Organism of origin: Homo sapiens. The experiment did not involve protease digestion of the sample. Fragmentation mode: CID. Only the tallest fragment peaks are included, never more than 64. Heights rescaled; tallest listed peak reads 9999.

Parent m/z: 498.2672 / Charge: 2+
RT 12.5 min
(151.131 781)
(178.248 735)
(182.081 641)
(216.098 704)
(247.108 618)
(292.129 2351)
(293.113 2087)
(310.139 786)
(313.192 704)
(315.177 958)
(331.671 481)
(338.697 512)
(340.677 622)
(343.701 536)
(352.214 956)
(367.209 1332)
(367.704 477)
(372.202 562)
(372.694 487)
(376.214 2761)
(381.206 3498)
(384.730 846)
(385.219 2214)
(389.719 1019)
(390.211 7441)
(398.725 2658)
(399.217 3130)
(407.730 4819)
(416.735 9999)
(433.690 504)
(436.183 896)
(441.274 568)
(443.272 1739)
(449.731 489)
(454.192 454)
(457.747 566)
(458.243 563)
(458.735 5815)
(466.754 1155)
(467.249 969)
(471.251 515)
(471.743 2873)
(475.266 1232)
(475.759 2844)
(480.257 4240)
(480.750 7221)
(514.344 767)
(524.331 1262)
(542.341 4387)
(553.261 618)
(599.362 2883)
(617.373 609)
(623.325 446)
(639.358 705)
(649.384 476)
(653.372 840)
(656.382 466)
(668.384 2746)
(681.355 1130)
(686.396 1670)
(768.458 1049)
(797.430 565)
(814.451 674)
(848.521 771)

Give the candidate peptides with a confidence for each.
GTRKVGSQY (99%)

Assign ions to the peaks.
182.081 -> y1+; 292.129 -> y2-H2O+; 293.113 -> y2-NH3+; 310.139 -> y2+; 315.177 -> b3+; 343.701 -> b7++; 398.725 -> b8-H2O++; 399.217 -> b8-NH3++; 407.730 -> b8++; 436.183 -> y4-H2O+; 443.272 -> b4+; 454.192 -> y4+; 514.344 -> a5+; 524.331 -> b5-H2O+; 542.341 -> b5+; 553.261 -> y5+; 599.362 -> b6+; 668.384 -> b7-H2O+; 681.355 -> y6+; 686.396 -> b7+; 797.430 -> b8-NH3+; 814.451 -> b8+

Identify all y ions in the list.
y1, y2, y4, y5 and y6.